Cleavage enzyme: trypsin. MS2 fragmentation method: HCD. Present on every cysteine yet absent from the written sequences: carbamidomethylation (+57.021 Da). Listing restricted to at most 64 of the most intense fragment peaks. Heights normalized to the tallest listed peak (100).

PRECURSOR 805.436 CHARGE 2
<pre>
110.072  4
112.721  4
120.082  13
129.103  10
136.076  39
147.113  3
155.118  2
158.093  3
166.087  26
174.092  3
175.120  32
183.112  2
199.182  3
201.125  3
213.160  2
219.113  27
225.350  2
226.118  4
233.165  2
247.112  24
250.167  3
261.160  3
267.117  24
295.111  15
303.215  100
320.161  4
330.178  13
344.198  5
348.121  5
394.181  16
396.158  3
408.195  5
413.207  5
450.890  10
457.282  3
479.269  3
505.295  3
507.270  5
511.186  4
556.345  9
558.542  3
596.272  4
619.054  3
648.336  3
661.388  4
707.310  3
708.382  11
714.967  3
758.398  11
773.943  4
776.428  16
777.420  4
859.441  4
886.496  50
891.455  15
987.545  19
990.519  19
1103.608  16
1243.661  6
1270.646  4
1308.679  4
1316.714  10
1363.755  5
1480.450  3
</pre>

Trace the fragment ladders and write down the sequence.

For the precursor at m/z 805.436 in charge state 2+, the neutral mass is 1608.857 Da.

Reading from the C-terminal end, the y series starts at water plus a proton (19.018):
y1 175.120: +156.102 = R
y2 303.215: +128.095 = K
y? 648.336: +345.121 = a gap, left open
y? 776.428: +128.092 = K
y? 891.455: +115.027 = D
y? 990.519: +99.064 = V
y? 1103.608: +113.089 = L/I
y? 1363.755: +260.147 = a gap, perhaps F + L/I
End of the y ladder to MH+: 246.11 = a gap, perhaps M(+15.99) + V

Beginning at a proton (1.007), read the b ions from the N-terminus:
b2 247.112: +246.105 = a gap, perhaps M(+15.99) + V
b3 394.181: +147.069 = F
b4 507.270: +113.089 = L/I

These steps get as far as (246.105 Da)FLLVDK(345.121 Da)KR, leaving the gaps open. L stands for leucine or isoleucine, which have the same mass.

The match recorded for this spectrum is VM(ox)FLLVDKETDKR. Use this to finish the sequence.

- VM(ox): calculated 246.104, observed 246.105
- ETD: calculated 345.117, observed 345.121
Peptide mass: 1608.855 Da (calculated).

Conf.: 99%
Annotated peaks: 120.082 (Imm-F); 158.093 (y1-NH3); 175.120 (y1); 183.112 (b2-CH4SO); 213.160 (int LV); 233.165 (int FL-CO); 247.112 (b2); 261.160 (int FL); 267.117 (int M(ox)F-CO); 295.111 (int M(ox)F); 303.215 (y2); 394.181 (b3); 408.195 (int M(ox)FL); 479.269 (a4); 507.270 (b4); 648.336 (y5); 776.428 (y6); 891.455 (y7); 990.519 (y8); 1103.608 (y9); 1243.661 (b11-CH4SO); 1363.755 (y11)